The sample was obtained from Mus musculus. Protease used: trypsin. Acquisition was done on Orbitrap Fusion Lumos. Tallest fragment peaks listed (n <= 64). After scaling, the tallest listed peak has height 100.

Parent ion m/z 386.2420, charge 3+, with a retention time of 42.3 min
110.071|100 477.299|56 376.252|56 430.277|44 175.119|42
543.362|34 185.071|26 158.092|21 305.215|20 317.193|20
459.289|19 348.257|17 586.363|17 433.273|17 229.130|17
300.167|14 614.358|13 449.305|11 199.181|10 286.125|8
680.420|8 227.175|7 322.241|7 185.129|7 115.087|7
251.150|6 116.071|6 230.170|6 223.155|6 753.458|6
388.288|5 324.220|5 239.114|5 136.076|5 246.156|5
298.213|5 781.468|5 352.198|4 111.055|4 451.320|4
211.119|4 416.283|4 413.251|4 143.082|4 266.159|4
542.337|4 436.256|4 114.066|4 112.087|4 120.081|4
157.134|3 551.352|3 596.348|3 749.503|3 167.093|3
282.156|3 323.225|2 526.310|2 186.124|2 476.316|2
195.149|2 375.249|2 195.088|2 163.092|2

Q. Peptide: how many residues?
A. The peptide is 8 residues long.

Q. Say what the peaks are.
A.
| m/z | ion |
|---|---|
| 110.071 | Imm-H |
| 112.087 | Imm-R-NH3 |
| 115.087 | internal AA-CO |
| 143.082 | internal AA |
| 157.134 | internal IA-CO |
| 158.092 | y(1)-NH3 |
| 175.119 | y(1) |
| 185.129 | internal IA |
| 199.181 | internal LI-CO |
| 211.119 | internal TH-CO |
| 223.155 | internal HL-CO |
| 227.175 | internal LI |
| 229.130 | y(2)-NH3 |
| 239.114 | internal TH |
| 246.156 | y(2) |
| 251.150 | internal HL |
| 298.213 | internal LIA |
| 300.167 | y(3)-NH3 |
| 305.215 | tag ion |
| 317.193 | y(3) |
| 348.257 | a(1) |
| 352.198 | internal THL |
| 376.252 | b(1) |
| 413.251 | y(4)-NH3 |
| 430.277 | y(4) |
| 449.305 | a(2) |
| 459.289 | b(2)-H2O |
| 477.299 | b(2) |
| 543.362 | y(5) |
| 586.363 | a(3) |
| 596.348 | b(3)-H2O |
| 614.358 | b(3) |
| 680.420 | y(6) |
| 781.468 | y(7) |

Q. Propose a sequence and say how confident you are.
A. (tmtpro)-ATHLIAAR - 99%

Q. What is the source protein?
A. RNA polymerase II subunit A C-terminal domain phosphatase (Ctdp1, Q7TSG2), residues 671 to 678.

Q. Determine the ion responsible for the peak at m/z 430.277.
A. Ion: y(4). m/z: 430.277. Corresponds to the last 4 residues (IAAR), charge 1+.